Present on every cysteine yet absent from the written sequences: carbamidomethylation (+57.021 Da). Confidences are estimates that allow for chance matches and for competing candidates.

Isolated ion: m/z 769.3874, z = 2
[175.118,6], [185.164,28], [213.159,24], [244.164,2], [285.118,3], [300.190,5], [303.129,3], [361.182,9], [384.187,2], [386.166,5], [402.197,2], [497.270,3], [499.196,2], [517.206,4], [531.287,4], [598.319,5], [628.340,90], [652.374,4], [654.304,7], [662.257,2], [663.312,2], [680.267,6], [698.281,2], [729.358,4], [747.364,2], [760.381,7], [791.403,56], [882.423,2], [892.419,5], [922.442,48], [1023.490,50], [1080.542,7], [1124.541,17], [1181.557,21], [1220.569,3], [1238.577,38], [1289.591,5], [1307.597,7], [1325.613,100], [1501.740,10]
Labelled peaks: y13 = 1325.613 | y6 = 628.340 | y7 = 791.403 | y9 = 1023.490 | y8 = 922.442 | y12 = 1238.577 | a2 = 185.164 | b2 = 213.159 | y11 = 1181.557 | y10 = 1124.541 | y3 = 361.182 | y13-H2O²⁺ = 654.304 | y13-H2O = 1307.597 | p-H2O²⁺ = 760.381 | y1 = 175.118 | b9-H2O = 892.419 | b3 = 300.190 | b7-H2O = 598.319 | b8-H2O = 729.358 | y5 = 531.287 | b6-H2O = 497.270 | internal SGGT = 303.129 | y12-H2O = 1220.569 | y13²⁺ = 663.312 | b8 = 747.364
Suggested sequence: VLSGGTTMYPGIADR (0.50); else VLSGGTTMYPGLADR (0.50)
These differ only by I and L, which have the same mass.

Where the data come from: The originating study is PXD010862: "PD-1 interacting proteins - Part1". The sample derives from Mus musculus. Sample conditions: material: CD4+ effector T cells; extract: Strep-Tactin affinity purification of PD-1 complexes. Enzyme used for proteolysis: trypsin. Data were collected on Orbitrap Fusion Lumos. Fragment peaks have been charge-reduced to 1+ wherever their charge could be determined.